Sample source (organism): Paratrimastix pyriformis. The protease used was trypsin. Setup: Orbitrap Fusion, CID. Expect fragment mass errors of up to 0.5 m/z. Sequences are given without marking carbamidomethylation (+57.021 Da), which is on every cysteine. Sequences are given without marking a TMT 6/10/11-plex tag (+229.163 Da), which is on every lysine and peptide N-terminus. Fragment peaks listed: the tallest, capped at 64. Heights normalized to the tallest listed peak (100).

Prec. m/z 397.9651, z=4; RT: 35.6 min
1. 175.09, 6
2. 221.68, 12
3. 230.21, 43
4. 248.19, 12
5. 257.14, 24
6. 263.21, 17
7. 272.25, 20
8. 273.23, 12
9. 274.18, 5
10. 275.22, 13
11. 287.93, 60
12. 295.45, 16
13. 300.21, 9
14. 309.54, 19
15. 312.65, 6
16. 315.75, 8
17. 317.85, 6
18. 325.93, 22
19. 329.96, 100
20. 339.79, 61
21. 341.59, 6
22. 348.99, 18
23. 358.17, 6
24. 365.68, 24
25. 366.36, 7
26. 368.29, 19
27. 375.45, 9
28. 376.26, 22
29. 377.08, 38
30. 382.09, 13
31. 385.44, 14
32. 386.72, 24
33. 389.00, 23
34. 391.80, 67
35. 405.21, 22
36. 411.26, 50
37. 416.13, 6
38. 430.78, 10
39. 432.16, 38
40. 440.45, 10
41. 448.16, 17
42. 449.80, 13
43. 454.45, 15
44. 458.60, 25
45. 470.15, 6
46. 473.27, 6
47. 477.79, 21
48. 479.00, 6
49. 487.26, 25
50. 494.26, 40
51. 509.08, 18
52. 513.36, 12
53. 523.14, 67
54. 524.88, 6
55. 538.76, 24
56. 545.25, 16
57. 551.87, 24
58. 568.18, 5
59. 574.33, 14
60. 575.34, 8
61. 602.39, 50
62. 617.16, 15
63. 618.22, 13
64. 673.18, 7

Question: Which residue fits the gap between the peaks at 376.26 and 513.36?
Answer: That is a gap of 137.10, so it matches histidine (H) (residue mass 137.06).

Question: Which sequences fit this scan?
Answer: WADAEHHHK (prob. 99%)

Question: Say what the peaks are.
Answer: 329.96 is y6^3+, 602.39 is b3, 494.26 is y6^2+, 487.26 is b2, 538.76 is b7^2+, 551.87 is y7^2+, 376.26 is y1, 574.33 is a3, 513.36 is y2, 673.18 is b4, 358.17 is y1-18, 416.13 is b1

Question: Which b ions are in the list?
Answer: b1, b2, b3, b4 and b7.

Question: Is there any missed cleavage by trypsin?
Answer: Count: 0.

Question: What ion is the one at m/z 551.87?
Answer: m/z 551.87 is y7^2+: the last 7 residues (DAEHHHK), charge 2+.

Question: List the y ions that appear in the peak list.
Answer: y1, y2, y6 and y7.